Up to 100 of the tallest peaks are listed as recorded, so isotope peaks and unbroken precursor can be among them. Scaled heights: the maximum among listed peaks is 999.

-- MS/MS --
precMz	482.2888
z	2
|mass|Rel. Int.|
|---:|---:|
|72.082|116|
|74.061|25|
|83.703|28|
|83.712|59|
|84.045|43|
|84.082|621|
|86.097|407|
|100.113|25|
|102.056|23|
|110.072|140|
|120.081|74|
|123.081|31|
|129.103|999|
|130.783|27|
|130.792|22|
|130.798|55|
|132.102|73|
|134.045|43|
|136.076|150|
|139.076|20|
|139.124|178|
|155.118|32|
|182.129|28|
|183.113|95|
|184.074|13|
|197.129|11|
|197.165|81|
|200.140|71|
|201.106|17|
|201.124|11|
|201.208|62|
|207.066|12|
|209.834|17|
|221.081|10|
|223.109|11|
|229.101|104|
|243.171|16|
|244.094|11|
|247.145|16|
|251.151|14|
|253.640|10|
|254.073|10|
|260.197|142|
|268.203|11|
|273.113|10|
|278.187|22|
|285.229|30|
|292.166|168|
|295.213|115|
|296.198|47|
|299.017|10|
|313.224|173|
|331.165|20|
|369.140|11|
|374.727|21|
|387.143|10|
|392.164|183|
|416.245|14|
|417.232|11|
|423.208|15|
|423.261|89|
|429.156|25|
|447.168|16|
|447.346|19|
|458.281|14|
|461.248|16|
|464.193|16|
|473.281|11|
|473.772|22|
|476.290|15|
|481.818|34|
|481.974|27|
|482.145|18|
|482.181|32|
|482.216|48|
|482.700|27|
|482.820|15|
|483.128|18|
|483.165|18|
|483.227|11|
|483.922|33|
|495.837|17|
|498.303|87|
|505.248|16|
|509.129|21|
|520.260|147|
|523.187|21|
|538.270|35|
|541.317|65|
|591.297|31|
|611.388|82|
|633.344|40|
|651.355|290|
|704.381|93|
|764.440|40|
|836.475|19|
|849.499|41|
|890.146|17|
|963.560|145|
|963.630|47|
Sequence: KAIPMYKI [0.98]
Elemental formula: C46H78N10O10S
Precursor error: +0.8 ppm
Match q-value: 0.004
Protein's organism: Homo sapiens
Order not shown by the fragments: K1-A2, P4-M5
What each peak is: 132.102 y1+ | 260.197 y2+ | 423.261 y3+ | 651.355 y5+ | 764.440 y6+ | 200.140 b2+ | 313.224 b3+ | 541.317 b5+ | 704.381 b6+ | 243.171 y2-NH3+ | 182.129 b2-H2O+ | 183.113 b2-NH3+ | 295.213 b3-H2O+ | 296.198 b3-NH3+ | 197.129 b4-NH3++ | 285.229 a3+ | 473.281 precursor-H2O++ | 473.772 precursor-NH3++ | 392.164 internal-PMY | 423.208 internal-MYK | 505.248 internal-IPMY | 520.260 internal-PMYK | 84.082 immonium K-NH3 | 86.097 immonium L/I | 136.076 immonium Y

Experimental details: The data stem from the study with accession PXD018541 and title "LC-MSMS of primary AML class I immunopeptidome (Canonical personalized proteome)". Sample from Homo sapiens. The sample: material: leukemic blasts; clinical group: acute myeloid leukemia; extract: MHC class I peptides. Which protease was used? None; the peptides were measured undigested. Acquired on Q Exactive HF.